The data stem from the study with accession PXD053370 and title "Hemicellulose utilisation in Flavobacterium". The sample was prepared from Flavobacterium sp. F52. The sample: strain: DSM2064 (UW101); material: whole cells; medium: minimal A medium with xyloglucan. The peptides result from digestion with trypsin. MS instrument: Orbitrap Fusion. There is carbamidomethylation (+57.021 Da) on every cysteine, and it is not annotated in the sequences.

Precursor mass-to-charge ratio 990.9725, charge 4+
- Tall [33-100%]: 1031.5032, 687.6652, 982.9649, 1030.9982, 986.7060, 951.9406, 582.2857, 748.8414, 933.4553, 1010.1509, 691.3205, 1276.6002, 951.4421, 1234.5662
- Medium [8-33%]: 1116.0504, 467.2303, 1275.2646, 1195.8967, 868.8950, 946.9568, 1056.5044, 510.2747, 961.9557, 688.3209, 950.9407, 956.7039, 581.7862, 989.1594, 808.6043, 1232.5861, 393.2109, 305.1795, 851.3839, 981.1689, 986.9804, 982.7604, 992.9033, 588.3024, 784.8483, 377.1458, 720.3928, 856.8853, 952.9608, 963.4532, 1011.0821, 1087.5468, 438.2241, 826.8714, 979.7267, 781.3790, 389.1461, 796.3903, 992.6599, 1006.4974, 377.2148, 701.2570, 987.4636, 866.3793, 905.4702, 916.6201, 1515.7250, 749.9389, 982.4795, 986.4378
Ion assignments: y18++ M+1 1031.5032 | y18+++ 687.6652 | y18++ 1030.9982 | p-NH3++++ 986.7060 | b17++ M+2 951.9406 | b13++ 748.8414 | b8 933.4553 | y27+++ 1010.1509 | b12++ 691.3205 | b17++ M+1 951.4421 | y20++ 1116.0504 | b8++ 467.2303 | y34+++ 1275.2646 | y16++ 946.9568 | b17++ 950.9407 | y34++++ 956.7039 | y33+++ 1232.5861 | b15-H2O++ 856.8853 | y19++ 1087.5468 | y3 377.2148 | a8 905.4702 | y17++ 982.4795
Putative IDs: {"HQGFNVLHPMGYDSFGLPAEQYAIQTGQRPEDTTR": 0.90}
Chemical formula: C174H258N50O55S; Calculated mass: 3959.8649 Da; Precursor error: -1.0 ppm; From protein: Leucine--tRNA ligase (leuS, A0AAC9GJC2); Location: 67-101; Neutral mass: 3959.861 Da